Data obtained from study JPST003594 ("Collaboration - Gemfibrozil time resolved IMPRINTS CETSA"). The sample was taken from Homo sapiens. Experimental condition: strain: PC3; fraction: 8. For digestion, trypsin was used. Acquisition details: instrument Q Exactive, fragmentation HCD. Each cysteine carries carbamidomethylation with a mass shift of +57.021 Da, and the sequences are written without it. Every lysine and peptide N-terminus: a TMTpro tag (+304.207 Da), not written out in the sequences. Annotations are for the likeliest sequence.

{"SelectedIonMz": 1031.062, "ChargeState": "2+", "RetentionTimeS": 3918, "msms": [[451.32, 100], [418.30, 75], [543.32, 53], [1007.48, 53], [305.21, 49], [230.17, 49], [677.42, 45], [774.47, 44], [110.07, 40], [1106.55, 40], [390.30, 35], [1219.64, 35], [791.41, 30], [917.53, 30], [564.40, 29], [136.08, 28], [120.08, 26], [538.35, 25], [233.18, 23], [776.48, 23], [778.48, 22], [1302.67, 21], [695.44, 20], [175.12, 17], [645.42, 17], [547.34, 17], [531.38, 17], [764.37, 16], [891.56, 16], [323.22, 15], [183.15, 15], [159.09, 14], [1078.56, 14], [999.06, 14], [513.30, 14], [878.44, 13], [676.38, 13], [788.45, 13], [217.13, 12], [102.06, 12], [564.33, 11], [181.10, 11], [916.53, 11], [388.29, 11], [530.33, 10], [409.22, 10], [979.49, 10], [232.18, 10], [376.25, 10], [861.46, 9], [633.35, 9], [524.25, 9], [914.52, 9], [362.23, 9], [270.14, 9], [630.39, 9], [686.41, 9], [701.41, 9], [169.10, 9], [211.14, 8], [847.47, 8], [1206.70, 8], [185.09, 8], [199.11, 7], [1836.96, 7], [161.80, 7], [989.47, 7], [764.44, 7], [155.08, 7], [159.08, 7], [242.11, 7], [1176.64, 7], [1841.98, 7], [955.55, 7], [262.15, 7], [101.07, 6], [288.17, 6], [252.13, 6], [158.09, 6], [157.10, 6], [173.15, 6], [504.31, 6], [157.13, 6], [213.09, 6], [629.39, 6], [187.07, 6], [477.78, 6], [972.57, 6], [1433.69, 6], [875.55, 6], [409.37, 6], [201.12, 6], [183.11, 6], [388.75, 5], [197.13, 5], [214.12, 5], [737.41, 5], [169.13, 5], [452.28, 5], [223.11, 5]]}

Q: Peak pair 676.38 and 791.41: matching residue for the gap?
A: The two peaks differ by 115.03; this matches aspartate (D), residue mass 115.03.

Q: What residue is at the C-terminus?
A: It is lysine (K).

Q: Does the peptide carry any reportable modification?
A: Yep: oxidation on M9.

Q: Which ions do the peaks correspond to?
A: 102.06 imm. E | 305.21 cleaved tag | 390.30 a1 | 418.30 b1 | 451.32 y1 | 547.34 b2 | 564.40 y2 | 676.38 b3 | 695.44 y3 | 778.48 y4-CH4SO | 791.41 b4 | 878.44 b5 | 891.56 y5-CH4SO | 955.55 y5 | 979.49 a6 | 989.47 b6-H2O | 999.06 prec-CH4SO++ | 1007.48 b6 | 1078.56 a7 | 1106.55 b7 | 1206.70 y8-CH4SO | 1219.64 b8 | 1302.67 b9-CH4SO

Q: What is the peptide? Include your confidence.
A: {"IEEDSEVLM(+15.99)MIK": "98%"}